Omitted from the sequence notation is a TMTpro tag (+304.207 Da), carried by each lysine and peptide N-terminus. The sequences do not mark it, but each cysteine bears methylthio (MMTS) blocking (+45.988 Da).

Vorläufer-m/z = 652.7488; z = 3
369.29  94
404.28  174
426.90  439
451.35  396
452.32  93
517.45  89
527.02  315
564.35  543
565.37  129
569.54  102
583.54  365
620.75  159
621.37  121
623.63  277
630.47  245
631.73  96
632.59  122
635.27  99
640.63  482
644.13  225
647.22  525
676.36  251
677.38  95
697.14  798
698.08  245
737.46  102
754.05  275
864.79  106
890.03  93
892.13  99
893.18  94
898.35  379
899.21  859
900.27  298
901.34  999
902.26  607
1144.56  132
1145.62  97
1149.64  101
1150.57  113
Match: KDAELNILK
Match probability: 0.99
Other candidates: none
Modified residues: only the fixed ones
Molecular formula: C70[13C]21H157N15[15N]6O24
Theoretical neutral mass: 1955.2237 Da
Share of listed intensity explained: 35%
From protein: Very large A-kinase anchor protein (CRYBG3, Q68DQ2)
Residues: 1552-1560
Observed mass: 1955.225 Da
Interpreted peaks: 451.35: y1; 564.35: y2; 517.45: y6++; 737.46: b1; 369.29: b1++; 426.90: b2++; 527.02: b4++; 583.54: b5++; 640.63: b6++; 697.14: b7++; 452.32: y1 iso1; 565.37: y2 iso1

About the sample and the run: In terms of species, the sample is from Homo sapiens. Experimental condition: strain: neuroblastoma cell line expressing inducible ALK-BirA*; material: cells; extract: streptavidin pull-down of biotinylated proteins. Proteolytic enzyme: trypsin. Acquisition details: instrument Orbitrap Fusion Lumos, fragmentation CID. Fragments were measured at unit resolution, so match them within 0.5 m/z.